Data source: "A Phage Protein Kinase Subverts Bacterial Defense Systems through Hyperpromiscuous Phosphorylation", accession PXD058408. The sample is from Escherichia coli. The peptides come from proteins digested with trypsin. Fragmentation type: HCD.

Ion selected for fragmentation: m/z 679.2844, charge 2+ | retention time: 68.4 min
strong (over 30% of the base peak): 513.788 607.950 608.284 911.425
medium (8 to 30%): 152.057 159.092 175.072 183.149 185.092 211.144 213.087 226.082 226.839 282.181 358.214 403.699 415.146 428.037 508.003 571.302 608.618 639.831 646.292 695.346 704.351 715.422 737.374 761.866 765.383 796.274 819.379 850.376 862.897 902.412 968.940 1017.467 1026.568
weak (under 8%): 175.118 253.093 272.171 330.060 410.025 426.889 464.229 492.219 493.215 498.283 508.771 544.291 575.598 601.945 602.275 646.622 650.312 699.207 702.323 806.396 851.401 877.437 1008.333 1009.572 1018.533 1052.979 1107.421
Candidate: DDDSTSWGEAFK (toss-up)
Marked peaks: 737.374 -> y6, 403.699 -> y7-H2O 2+, 159.092 -> immonium W, 806.396 -> y7-H2O